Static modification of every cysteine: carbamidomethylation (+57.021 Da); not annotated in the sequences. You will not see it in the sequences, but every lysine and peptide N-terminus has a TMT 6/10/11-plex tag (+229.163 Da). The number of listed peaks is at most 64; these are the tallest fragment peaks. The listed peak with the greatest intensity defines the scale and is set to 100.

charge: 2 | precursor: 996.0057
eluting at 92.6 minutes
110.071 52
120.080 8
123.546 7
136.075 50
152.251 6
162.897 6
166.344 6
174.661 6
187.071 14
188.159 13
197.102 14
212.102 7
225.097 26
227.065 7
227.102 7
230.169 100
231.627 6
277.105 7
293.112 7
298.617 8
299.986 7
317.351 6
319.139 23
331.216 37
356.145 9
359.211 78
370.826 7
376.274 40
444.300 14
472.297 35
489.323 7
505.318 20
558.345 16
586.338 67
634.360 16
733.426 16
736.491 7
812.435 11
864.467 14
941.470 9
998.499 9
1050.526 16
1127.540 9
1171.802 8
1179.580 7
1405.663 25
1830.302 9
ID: ELNPEEGEMVEEK - very high
PTMs: only the fixed ones | Precursor mass error: -0.1 ppm | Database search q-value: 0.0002 | From protein: Microtubule-actin cross-linking factor 1, isoforms 6/7 (MACF1, O94854) | Position in protein: 1976-1988 | Precursor neutral mass: 1989.997 Da | Order not fixed by the main ion series: P4-E5
Explained peaks: y1 at 376.27; y2 at 505.32; y3 at 634.36; y4 at 733.43; y5 at 864.47; y7 at 1050.53; y8 at 1179.58; y10 at 1405.66; b1 at 359.21; b2 at 472.30; b3 at 586.34; b5 at 812.44; b6 at 941.47; b7 at 998.50; b8 at 1127.54; a1 at 331.22; a2 at 444.30; a3 at 558.35; int. EG at 187.07; int. NP at 212.10; int. PE at 227.10; int. PEE at 356.15; intact tag at 230.17

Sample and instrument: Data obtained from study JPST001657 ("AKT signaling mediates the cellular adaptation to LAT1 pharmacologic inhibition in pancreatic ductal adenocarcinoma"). Material from Homo sapiens was analysed. Recorded for this sample: strain: MIA PaCa-2; material: cells. Proteolytic enzyme: trypsin. The data come from Q Exactive.